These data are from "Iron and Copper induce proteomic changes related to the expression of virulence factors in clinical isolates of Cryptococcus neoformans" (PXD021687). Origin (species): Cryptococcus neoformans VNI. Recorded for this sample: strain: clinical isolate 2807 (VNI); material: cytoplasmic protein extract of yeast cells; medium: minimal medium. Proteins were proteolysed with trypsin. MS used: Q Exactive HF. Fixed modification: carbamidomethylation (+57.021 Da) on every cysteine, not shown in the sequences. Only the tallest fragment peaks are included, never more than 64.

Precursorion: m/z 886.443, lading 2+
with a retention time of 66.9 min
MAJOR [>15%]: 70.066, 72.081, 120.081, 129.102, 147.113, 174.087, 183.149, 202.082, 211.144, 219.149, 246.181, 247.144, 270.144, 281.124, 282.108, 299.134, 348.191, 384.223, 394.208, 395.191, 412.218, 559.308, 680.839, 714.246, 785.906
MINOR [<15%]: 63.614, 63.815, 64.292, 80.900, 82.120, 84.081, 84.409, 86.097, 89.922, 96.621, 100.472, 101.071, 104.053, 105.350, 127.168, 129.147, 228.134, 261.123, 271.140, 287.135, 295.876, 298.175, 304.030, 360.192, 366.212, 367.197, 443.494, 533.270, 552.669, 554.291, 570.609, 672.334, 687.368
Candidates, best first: {"NSPLPYVEGQQPSEVK": 0.99}
Modifications: none
Formula: C78H122N20O27
Share of listed intensity explained: 70%
Cleavages seen: 8 of 15
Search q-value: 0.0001
Precursor neutral mass: 1770.871 Da
Stretches of unproven order: N1-S2, P5-Y6, V7-Q10, P12-E14
Annotated peaks: 70.07 is imm P; 72.08 is imm V; 84.08 is imm K-NH3; 86.10 is imm L/I; 101.07 is imm Q; 129.10 is y1-H2O; 147.11 is y1; 174.09 is a2; 183.15 is internal PL-CO; 202.08 is b2; 211.14 is internal PL; 246.18 is y2; 261.12 is internal PY; 271.14 is a3; 281.12 is b3-H2O; 282.11 is b3-NH3; 298.18 is internal SPL; 299.13 is b3; 360.19 is internal PYV; 384.22 is a4; 394.21 is b4-H2O; 395.19 is b4-NH3; 412.22 is b4; 559.31 is y5; 672.33 is b6; 680.84 is y12²⁺; 687.37 is y6; 785.91 is y14²⁺